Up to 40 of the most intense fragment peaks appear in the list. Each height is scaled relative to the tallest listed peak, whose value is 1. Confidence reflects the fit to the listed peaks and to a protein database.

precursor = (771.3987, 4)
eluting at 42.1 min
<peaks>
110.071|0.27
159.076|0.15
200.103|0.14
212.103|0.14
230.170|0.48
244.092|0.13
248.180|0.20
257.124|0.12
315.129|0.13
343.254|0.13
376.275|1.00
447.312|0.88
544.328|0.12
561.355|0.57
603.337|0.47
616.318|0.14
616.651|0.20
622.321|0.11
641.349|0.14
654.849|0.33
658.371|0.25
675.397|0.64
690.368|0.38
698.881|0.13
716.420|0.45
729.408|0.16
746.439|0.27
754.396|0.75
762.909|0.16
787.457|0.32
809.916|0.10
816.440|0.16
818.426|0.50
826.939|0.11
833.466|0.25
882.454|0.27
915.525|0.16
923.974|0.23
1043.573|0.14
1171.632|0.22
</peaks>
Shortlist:
1) (+229.16)-LMEIAQQQHAQQQTAGADASANNAK(+229.16) | high, 99%
Molecular formula: C122[13C]8H214N38[15N]2O44S | Calculated mass: 3081.5667 Da | Precursor error: -0.3 ppm | Backbone bonds with an ion: 17 of 24 | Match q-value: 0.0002 | Residues the ladder does not order: M2-E3, T14-A19
Labelled peaks: {"376.28": "y1", "447.31": "y2", "754.40": "b11++", "675.40": "y4", "561.36": "y3", "818.43": "b12++", "230.17": "cleaved tag", "603.34": "b3", "716.42": "b4", "690.37": "b10++", "654.85": "b9++", "787.46": "b5", "882.45": "b13++", "746.44": "y5", "110.07": "H immonium", "658.37": "y4-NH3", "833.47": "y6", "923.97": "b14-H2O++", "1171.63": "b8", "729.41": "y5-NH3", "816.44": "y6-NH3", "159.08": "internal-AS", "200.10": "internal-AQ", "1043.57": "b7", "315.13": "internal-AGAD", "343.25": "b1", "244.09": "internal-GAD", "257.12": "internal-QQ", "544.33": "y3-NH3", "809.92": "b12-NH3++"}

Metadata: The digesting enzyme was trypsin.